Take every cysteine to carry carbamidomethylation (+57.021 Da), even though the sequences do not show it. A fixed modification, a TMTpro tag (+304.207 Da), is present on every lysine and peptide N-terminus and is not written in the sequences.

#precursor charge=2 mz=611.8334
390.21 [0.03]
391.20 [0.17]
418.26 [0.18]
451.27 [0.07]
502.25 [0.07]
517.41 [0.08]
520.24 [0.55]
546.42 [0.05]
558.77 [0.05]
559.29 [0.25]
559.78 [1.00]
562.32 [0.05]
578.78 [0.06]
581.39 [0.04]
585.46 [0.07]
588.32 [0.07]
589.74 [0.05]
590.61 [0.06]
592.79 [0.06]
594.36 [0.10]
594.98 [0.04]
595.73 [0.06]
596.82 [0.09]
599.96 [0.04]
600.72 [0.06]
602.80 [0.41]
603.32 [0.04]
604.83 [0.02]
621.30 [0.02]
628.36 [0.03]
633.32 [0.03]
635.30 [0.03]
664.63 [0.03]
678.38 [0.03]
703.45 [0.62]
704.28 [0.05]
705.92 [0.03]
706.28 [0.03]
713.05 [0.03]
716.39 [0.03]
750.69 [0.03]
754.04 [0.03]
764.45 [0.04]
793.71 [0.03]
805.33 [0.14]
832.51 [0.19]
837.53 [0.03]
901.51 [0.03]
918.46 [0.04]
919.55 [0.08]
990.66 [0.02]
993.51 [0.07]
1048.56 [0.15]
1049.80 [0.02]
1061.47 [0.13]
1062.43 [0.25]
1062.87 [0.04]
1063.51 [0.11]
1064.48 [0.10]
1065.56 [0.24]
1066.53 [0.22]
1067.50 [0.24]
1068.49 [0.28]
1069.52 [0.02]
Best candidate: LVADESER (high, 99%)
Mods: only the fixed ones | Error: -0.3 ppm | Protein match: 4'-phosphopantetheinyl transferase entD (KY5_0438, A0A291Q1T9) | Residues: 130-137 | Species: Streptomyces formicae | Neutral mass: 1221.652 Da
Ion assignments:
391.20 y3
418.26 b1
502.25 y4-H2O
517.41 b2
520.24 y4
588.32 b3
602.80 parent-H2O²⁺
635.30 y5
703.45 b4
704.28 b4 13C
706.28 y6
805.33 y7
832.51 b5
901.51 b6-H2O
919.55 b6
1048.56 b7

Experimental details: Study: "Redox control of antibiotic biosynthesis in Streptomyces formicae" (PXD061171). Sampled organism(s): Streptomyces formicae. Conditions of this sample: material: whole-cell biomass; medium: SFM agar; time: 5 days growth. Digestion of the proteins employed trypsin. Acquisition: CID on Orbitrap Eclipse. Fragments were measured at unit resolution, so match them within 0.5 m/z.